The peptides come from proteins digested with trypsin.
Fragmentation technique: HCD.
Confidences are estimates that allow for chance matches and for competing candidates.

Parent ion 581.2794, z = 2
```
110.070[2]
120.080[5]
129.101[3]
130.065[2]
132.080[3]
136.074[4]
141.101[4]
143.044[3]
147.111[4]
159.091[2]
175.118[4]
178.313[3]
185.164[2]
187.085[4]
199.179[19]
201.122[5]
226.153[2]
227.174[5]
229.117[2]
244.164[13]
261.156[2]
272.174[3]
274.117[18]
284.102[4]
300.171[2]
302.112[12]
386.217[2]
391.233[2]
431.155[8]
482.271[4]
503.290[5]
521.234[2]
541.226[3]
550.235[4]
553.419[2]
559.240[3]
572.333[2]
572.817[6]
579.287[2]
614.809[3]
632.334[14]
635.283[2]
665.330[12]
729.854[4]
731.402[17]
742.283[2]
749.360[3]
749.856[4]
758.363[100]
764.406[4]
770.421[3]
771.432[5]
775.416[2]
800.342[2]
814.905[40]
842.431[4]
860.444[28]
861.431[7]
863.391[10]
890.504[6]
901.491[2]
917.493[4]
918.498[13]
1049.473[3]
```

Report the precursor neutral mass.
The calculation (m/z − 1.00728) × 2 returns 1160.544 Da.

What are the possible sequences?
DWEVENTLR
Estimated confidence: 0.99
Other possibilities: none close

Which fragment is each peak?
immonium W = 159.091, y1 = 175.118, a2 = 274.117, b2-H2O = 284.102, b2 = 302.112, b3 = 431.155, y4 = 503.290, y5 = 632.334, y6 = 731.402, y7-H2O = 842.431, y7 = 860.444

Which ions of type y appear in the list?
y1, y4, y5, y6 and y7.

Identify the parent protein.
Ubiquitin carboxyl-terminal hydrolase (RHTO0S_10e05996g, A0A061B5S5, Rhodotorula toruloides), residues 270 to 278; it is shared, with other genes numbering 2.

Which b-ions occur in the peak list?
b2 and b3.